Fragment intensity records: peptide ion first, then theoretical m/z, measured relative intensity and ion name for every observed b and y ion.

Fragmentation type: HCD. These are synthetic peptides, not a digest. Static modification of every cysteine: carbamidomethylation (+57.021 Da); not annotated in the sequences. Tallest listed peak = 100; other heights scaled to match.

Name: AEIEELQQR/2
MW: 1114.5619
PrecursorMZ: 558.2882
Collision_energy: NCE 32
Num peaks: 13
175.119 11 y1
201.087 66 b2
303.178 13 y2
314.171 10 b3
431.236 24 y3
443.214 4 b4
458.248 4 y7^2
544.320 36 y4
572.256 3 b5
673.363 70 y5
802.405 100 y6
915.489 57 y7
1044.532 1 y8

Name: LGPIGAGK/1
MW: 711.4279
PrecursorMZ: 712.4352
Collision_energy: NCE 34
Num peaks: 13
147.113 6 y1
171.113 1 b2
204.134 16 y2
268.166 38 b3
275.171 23 y3
332.193 100 y4
381.250 6 b4
438.271 11 b5
445.277 7 y5
509.308 23 b6
542.330 72 y6
566.330 5 b7
599.351 42 y7

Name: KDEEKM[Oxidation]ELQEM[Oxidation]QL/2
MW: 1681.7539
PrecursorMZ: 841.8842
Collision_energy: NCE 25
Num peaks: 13
260.160 30 y2
407.196 30 y3
502.214 10 b4
536.238 20 y4
630.309 20 b5
664.297 20 y5
712.308 30 b11^2
776.337 100 b12^2
777.345 20 b6
906.387 20 b7
1019.471 30 b8
1147.530 30 b9
1276.573 20 b10

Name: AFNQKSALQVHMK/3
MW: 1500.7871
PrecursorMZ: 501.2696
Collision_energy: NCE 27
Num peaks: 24
147.113 6 y1
219.113 15 b2
278.153 7 y2
321.673 1 y5^2
333.156 1 b3
378.215 4 y6^2
415.212 9 y3
461.214 1 b4
494.764 1 b9^2
514.281 14 y4
521.297 9 y9^2
585.327 6 y10^2
589.309 1 b5
612.828 4 b11^2
642.339 100 y5
676.341 1 b6
678.348 2 b12^2
715.882 14 y12^2
747.378 9 b7
755.423 8 y6
826.460 4 y7
860.462 3 b8
913.492 13 y8
1041.587 6 y9

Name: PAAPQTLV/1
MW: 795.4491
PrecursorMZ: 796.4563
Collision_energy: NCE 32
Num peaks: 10
169.097 13 b2
240.134 24 b3
332.218 4 y3
337.187 10 b4
460.277 5 y4
465.246 23 b5
557.329 100 y5
566.293 20 b6
628.366 17 y6
679.377 22 b7

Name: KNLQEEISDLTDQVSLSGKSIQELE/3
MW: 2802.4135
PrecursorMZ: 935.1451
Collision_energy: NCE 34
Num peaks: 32
148.060 100 y1
261.145 95 y2
356.229 16 b3
390.187 8 y3
428.232 6 b7^2
484.288 23 b4
518.246 15 y4
529.262 25 b9^2
585.804 22 b10^2
613.330 38 b5
636.328 49 b11^2
693.841 18 b12^2
742.373 49 b6
757.870 19 b13^2
807.404 15 b14^2
846.457 12 y7
850.921 7 b15^2
855.457 67 b7
903.478 43 y8
942.489 21 b8
990.510 38 y9
1057.516 72 b9
1087.053 12 b20^2
1103.594 14 y10
1143.595 13 b21^2
1170.600 38 b10
1190.626 43 y11
1207.624 8 b22^2
1271.648 17 b11
1272.145 8 b23^2
1386.675 16 b12
1514.733 8 b13

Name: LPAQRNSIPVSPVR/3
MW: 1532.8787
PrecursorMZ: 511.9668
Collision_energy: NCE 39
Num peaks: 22
175.119 46 y1
186.124 2 y3^2
211.144 5 b2
274.187 2 y2
282.181 3 b3
327.700 9 y6^2
340.696 2 b6^2
371.240 12 y3
384.212 7 b7^2
410.240 2 b4
458.272 48 y4
557.341 22 y5
562.830 2 y10^2
626.860 4 y11^2
654.393 100 y6
662.378 23 y12^2
680.384 2 b6
710.905 36 y13^2
767.416 22 b7
854.509 2 y8
880.500 5 b8
968.552 2 y9

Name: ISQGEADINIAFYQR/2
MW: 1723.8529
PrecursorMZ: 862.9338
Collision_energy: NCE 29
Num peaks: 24
175.119 18 y1
201.123 8 b2
303.178 15 y2
329.182 3 b3
386.203 7 b4
466.241 44 y3
515.246 4 b5
586.283 2 b6
613.309 46 y4
684.346 100 y5
701.310 10 b7
762.876 3 y13^2
797.430 28 y6
806.392 3 y14^2
911.473 97 y7
928.437 7 b9
1024.557 56 y8
1041.521 3 b10
1139.584 79 y9
1210.621 87 y10
1339.664 26 y11
1396.686 90 y12
1524.744 6 y13
1611.776 7 y14

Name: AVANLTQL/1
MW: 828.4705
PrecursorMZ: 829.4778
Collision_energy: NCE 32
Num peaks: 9
171.113 60 b2
242.150 71 b3
260.160 45 y2
356.193 100 b4
361.208 39 y3
469.277 87 b5
474.292 9 y4
570.325 47 b6
698.383 10 b7

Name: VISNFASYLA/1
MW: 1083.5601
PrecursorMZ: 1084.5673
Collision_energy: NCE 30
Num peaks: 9
203.139 15 y2
213.160 75 b2
300.192 22 b3
414.235 39 b4
561.303 100 b5
632.340 37 b6
719.372 21 b7
882.436 26 b8
995.520 7 b9

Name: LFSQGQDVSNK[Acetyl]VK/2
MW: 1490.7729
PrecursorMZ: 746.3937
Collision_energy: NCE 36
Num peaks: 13
147.113 20 y1
246.181 14 y2
261.160 60 b2
348.192 12 b3
416.287 31 y3
530.330 23 y4
617.362 80 y5
716.430 43 y6
831.457 54 y7
959.516 15 y8
1016.537 100 y9
1144.596 3 y10
1231.628 32 y11

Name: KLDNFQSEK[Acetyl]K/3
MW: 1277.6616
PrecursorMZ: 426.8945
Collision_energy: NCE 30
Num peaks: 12
147.113 16 y1
242.186 6 b2
267.150 3 y4^2
309.666 1 b5^2
317.218 62 y2
357.213 15 b3
446.261 13 y3
471.256 43 b4
533.293 100 y4
618.325 21 b5
661.352 11 y5
746.383 1 b6

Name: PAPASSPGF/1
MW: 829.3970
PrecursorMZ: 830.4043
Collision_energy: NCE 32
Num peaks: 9
169.097 40 b2
266.150 17 b3
320.160 86 y3
337.187 30 b4
407.193 17 y4
424.219 17 b5
511.251 23 b6
662.314 100 y7
733.352 10 y8

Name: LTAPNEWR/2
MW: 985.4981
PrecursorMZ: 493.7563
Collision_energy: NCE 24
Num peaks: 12
175.119 2 y1
215.139 25 b2
286.176 1 b3
351.172 52 y5^2
361.198 8 y2
386.690 44 y6^2
437.214 2 y7^2
490.241 3 y3
604.284 8 y4
701.337 100 y5
772.374 76 y6
873.421 26 y7